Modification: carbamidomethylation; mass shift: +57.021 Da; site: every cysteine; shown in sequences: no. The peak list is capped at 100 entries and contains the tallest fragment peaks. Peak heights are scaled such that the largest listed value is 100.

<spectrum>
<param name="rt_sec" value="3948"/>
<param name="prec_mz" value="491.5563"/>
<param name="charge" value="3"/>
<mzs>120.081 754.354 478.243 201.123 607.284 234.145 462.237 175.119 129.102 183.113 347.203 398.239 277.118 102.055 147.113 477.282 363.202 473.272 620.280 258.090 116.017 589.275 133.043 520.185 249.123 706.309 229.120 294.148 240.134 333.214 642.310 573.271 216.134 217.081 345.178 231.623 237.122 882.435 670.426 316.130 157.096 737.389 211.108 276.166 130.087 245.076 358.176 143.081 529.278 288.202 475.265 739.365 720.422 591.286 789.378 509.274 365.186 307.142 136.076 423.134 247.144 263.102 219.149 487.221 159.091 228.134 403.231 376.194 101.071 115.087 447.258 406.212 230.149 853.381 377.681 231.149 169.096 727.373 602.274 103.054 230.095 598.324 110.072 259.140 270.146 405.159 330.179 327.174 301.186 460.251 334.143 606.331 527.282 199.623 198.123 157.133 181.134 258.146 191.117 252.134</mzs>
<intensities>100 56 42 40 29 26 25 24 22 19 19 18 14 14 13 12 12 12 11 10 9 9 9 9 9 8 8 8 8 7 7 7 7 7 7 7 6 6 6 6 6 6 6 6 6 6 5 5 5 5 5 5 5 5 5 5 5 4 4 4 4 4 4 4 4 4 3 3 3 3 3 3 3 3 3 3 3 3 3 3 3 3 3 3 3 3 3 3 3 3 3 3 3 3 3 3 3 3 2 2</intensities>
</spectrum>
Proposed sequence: KSFPCFDEPAM(+15.99)K - near certain
Modifications: oxidation on M11
Calculated monoisotopic mass: 1471.6476 Da
Precursor mass error: -0.3 ppm
Matched intensity: 39%
Bond coverage: 10 of 11
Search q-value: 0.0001
Species: Mus musculus
Order taken from the database: K1-S2
Explained peaks: imm(E) (102.055); imm(F) (120.081); y_1-H2O (129.102); y_1-NH3 (130.087); imm(C(cam)) (133.043); y_1 (147.113); b_2-H2O (198.123); y_4-CH4SO(2+) (199.623); b_2 (216.134); y_2-CH4SO (230.149); y_4(2+) (231.623); y_2-NH3 (277.118); y_2 (294.148); y_3-CH4SO (301.186); internal PAM(+15.99) (316.130); b_3 (363.202); y_3 (365.186); y_4-CH4SO (398.239); internal FPC (405.159); internal CFD (423.134); b_4 (460.251); y_4 (462.237); internal PCFD (520.185); y_5-CH4SO (527.282); y_5-H2O (573.271); y_5 (591.286); b_5-H2O (602.274); b_5 (620.280); y_6-CH4SO (642.310); y_6 (706.309); y_7-CH4SO (789.378); y_7 (853.381)

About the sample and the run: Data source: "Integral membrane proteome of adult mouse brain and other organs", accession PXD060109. Sample source (organism): Mus musculus. Sample details: genotype: wild type; material: intestine; extract: integral membrane fraction (carbonate-extracted); time: adult. The digest was prepared with trypsin.